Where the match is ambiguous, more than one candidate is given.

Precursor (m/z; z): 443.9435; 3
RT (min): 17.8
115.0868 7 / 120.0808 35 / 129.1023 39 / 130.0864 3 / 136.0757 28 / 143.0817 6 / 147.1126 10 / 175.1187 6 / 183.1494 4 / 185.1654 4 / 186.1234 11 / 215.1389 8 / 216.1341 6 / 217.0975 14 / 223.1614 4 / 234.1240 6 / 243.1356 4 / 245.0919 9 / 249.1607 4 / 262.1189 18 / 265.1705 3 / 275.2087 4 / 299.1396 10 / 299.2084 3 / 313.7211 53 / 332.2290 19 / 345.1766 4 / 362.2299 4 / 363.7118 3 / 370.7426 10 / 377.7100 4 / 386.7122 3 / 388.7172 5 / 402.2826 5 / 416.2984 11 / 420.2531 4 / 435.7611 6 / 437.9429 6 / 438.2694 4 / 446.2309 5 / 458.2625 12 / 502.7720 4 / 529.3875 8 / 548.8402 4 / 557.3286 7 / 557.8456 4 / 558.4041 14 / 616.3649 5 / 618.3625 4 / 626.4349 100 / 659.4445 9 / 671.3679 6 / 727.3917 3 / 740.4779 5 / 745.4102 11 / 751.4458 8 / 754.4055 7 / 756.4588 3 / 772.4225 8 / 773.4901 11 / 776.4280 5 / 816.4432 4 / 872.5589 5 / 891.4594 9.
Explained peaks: 147.11 -> y1 | 275.21 -> y2 | 332.23 -> y3 | 223.16 -> y4²⁺ | 558.40 -> y5 | 659.44 -> y6 | 773.49 -> y7 | 872.56 -> y8 | 557.85 -> y10²⁺ | 216.13 -> b2 | 345.18 -> b3 | 458.26 -> b4 | 557.33 -> b5 | 671.37 -> b6 | 772.42 -> b7 | 386.71 -> b7²⁺ | 129.10 -> y1-H2O | 130.09 -> y1-NH3 | 756.46 -> y7-NH3 | 548.84 -> y10-H2O²⁺ | 754.41 -> b7-H2O | 377.71 -> b7-H2O²⁺ | 437.94 -> p-H2O³⁺ | 438.27 -> p-NH3³⁺ | 299.21 -> int(IGK)
Suggested sequence: SKEIVNTLIGKK
Estimated confidence: 0.99
Modified residues: none
Molecular formula: C59H108N16O18
Theoretical neutral mass: 1328.8028 Da
Precursor error: +4.4 ppm
Share of listed intensity explained: 31%
Cleavages seen: 10 of 11
Taxon: Cellulophaga lytica
Observed mass: 1328.809 Da
Order taken from the database: S1-K2

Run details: The study's record names Cellulophaga lytica and Pseudosulfitobacter pseudonitzschiae. Sample conditions: material: cells from agar colonies; medium: RMAR agar (1.2% agar). Proteins were digested with trypsin. Peptides were fragmented with HCD and the spectra were recorded on Orbitrap Exploris 480.